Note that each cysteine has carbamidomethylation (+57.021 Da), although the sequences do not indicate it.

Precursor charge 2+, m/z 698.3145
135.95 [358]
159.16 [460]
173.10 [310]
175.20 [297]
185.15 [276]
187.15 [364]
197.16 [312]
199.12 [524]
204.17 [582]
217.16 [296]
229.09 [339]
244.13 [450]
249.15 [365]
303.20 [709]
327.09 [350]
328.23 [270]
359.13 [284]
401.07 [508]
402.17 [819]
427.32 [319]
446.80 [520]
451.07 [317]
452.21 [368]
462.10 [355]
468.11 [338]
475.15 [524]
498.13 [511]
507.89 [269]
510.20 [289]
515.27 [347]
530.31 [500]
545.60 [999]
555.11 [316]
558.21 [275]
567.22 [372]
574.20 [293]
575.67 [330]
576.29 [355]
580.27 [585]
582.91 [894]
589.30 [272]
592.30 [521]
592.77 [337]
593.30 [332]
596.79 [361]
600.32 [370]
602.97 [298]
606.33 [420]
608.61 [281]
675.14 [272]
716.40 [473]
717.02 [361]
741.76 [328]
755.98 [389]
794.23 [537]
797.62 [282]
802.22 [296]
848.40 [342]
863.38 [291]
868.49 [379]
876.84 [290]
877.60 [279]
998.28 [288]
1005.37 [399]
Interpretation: SSSEECWQVVGK
Confidence: 99%
Theoretical neutral mass: 1394.6136 Da; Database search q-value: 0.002; Protein: DUF2996 domain-containing protein (Tery_1808, Q114K9); Protein positions: 72-83; Termini: one end was not made by the enzyme
Ion assignments:
159.16,immonium W
175.20,b2
204.17,y2
303.20,y3
402.17,y4
530.31,y5
716.40,y6
1005.37,y8

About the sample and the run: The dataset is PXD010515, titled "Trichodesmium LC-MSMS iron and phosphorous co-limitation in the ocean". Organism: Trichodesmium erythraeum IMS101. Sample conditions: strain: IMS101. The peptides result from digestion with trypsin. The experiment used Orbitrap Fusion as its mass spectrometer. Fragment masses are of low resolution, good to about 0.5 m/z.